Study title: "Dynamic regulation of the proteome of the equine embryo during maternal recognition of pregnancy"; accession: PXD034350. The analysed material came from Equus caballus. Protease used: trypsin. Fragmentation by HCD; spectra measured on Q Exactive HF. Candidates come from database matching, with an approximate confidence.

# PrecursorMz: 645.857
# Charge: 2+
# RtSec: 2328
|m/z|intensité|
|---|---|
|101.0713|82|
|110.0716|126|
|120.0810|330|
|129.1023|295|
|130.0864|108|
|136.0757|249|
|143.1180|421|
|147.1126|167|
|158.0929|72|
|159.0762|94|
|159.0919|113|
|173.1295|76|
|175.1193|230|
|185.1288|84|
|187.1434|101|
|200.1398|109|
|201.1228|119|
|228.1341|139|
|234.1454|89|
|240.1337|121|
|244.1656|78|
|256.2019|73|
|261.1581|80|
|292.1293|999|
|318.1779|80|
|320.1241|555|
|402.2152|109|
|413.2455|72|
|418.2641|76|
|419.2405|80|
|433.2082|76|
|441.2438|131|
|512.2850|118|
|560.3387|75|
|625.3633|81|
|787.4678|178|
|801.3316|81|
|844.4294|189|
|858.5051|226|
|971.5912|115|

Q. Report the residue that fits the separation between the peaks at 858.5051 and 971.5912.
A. For a gap of 113.0861, the match is leucine or isoleucine (L/I), with residue mass 113.0841.

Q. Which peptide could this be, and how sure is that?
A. GDFLAGGIAAAISK, 0.99

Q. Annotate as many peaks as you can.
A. a3 = 292.1293 | b3 = 320.1241 | Imm-F = 120.0810 | y1-H2O = 129.1023 | y10 = 858.5051 | y9 = 787.4678 | y1 = 147.1126 | internal-GGI = 228.1341 | internal-IS = 201.1228 | y11 = 971.5912 | y1-NH3 = 130.0864 | y2 = 234.1454 | internal-LA = 185.1288 | internal-FL = 261.1581 | b4 = 433.2082 | internal-IS-CO = 173.1295 | y4 = 418.2641 | y6 = 560.3387

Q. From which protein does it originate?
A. ADP/ATP translocase (SLC25A5, F7BIR2), residues 57 to 70.

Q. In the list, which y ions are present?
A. y1, y2, y4, y6, y9, y10 and y11.

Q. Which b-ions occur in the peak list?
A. b3 and b4.